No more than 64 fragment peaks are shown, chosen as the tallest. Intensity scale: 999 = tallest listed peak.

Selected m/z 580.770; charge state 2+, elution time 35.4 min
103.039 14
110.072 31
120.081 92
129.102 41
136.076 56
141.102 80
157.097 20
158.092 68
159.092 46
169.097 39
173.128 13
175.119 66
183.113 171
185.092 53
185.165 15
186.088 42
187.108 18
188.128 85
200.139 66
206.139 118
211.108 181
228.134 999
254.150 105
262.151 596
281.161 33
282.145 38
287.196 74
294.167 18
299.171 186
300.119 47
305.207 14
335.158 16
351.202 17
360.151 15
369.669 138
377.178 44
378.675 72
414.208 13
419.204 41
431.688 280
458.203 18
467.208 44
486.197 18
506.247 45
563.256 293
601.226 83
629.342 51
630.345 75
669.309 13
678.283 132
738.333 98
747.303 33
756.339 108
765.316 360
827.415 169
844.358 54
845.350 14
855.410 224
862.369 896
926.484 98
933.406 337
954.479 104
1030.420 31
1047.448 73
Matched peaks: 175.119 is y1, 262.151 is y2, 377.178 is y3, 563.256 is y4, 678.283 is y5, 765.316 is y6, 862.369 is y7, 431.688 is y7++, 933.406 is y8, 467.208 is y8++, 1047.448 is y9, 228.134 is b2, 299.171 is b3, 158.092 is y1-NH3, 360.151 is y3-NH3, 747.303 is y6-H2O, 844.358 is y7-H2O, 458.203 is y8-H2O++, 1030.420 is y9-NH3, 211.108 is b2-NH3, 281.161 is b3-H2O, 282.145 is b3-NH3, 200.139 is a2, 141.102 is internal AP-CO, 157.097 is internal PS-CO, 169.097 is internal AP, 185.092 is internal PS, 186.088 is internal NA, 300.119 is internal PSD, 486.197 is internal PSDW, 601.226 is internal PSDWD, 159.092 is Imm-W
Ranking:
- LNAPSDWDSR [0.99]
PTMs: none; Formula: C49H73N15O18; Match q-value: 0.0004; Protein: Osteopontin (SPP1, P10451); Position in protein: 211-220; Species: Homo sapiens; Stretches of unproven order: none

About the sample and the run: The origin of the sample is Homo sapiens. Sample details: material: cerebrospinal fluid. Cleaved with trypsin. Acquired on Q Exactive HF.